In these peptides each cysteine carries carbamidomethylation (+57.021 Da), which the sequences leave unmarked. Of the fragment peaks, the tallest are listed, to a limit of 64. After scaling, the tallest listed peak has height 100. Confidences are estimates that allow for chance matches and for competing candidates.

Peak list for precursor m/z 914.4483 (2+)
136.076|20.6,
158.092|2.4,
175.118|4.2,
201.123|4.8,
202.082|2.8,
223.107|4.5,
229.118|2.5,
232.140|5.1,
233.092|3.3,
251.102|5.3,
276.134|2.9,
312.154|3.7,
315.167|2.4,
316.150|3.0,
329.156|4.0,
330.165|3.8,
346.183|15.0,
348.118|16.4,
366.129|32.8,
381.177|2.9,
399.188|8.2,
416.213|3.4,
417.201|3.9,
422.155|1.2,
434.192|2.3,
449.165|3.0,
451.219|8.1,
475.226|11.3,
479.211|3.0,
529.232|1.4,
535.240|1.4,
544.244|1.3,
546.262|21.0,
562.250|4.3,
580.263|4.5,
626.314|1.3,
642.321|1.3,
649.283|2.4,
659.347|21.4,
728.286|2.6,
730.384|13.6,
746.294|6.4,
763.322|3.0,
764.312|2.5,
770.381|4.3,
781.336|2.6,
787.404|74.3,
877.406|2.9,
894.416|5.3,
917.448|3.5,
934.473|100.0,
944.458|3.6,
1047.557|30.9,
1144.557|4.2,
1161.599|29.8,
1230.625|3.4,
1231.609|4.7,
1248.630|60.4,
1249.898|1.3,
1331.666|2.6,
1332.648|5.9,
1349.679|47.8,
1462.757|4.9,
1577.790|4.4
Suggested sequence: YSDLTSNLFGALAENGR
Estimated confidence: 0.99
Modified residues: none | Mass error: +1.2 ppm | Matched intensity: 93% | Source protein: Oligomycin sensitivity conferral protein (MEDL_12134, A0A8S3QNZ0) | Position in protein: 97-113 | Taxon: Mytilus edulis | Measured neutral mass: 1826.882 Da | Stretches of unproven order: Y1-S2
Identified fragments:
* 934.473 = y(9)
* 787.404 = y(8)
* 1248.630 = y(12)
* 1349.679 = y(13)
* 366.129 = b(3)
* 1047.557 = y(10)
* 1161.599 = y(11)
* 659.347 = y(6)
* 546.262 = y(5)
* 136.076 = imm(Y)
* 348.118 = b(3)-H2O
* 346.183 = y(3)
* 730.384 = y(7)
* 475.226 = y(4)
* 451.219 = a(4)
* 1332.648 = y(13)-NH3
* 251.102 = b(2)
* 894.416 = b(8)
* 232.140 = y(2)
* 1462.757 = y(14)
* 201.123 = internal-DL-CO
* 1231.609 = y(12)-NH3
* 580.263 = b(5)
* 223.107 = a(2)
* 1577.790 = y(15)
* 770.381 = y(8)-NH3
* 562.250 = b(5)-H2O
* 175.118 = y(1)
* 329.156 = y(3)-NH3
* 330.165 = internal-DLT
* 312.154 = internal-DLT-H2O
* 917.448 = y(9)-NH3
* 416.213 = internal-LTSN
* 1230.625 = y(12)-H2O
* 233.092 = b(2)-H2O
* 763.322 = b(7)-H2O
* 479.211 = b(4)
* 316.150 = internal-SDL
* 276.134 = internal-FGA
* 202.082 = internal-SN
* 781.336 = b(7)
* 1331.666 = y(13)-H2O
* 764.312 = b(7)-NH3
* 229.118 = internal-DL
* 649.283 = b(6)-H2O
* 158.092 = y(1)-NH3
* 315.167 = internal-SNL
* 529.232 = y(5)-NH3
* 642.321 = y(6)-NH3

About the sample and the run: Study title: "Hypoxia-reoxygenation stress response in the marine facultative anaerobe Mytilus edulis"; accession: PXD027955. The sample originates from Mytilus edulis. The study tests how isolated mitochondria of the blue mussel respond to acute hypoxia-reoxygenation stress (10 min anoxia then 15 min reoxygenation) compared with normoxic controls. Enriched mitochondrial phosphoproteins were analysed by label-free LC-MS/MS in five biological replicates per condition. Recorded for this sample: material: digestive gland mitochondria; extract: phosphoprotein enrichment; treatment: normoxic control. The proteins underwent trypsin digestion. The data come from Q Exactive.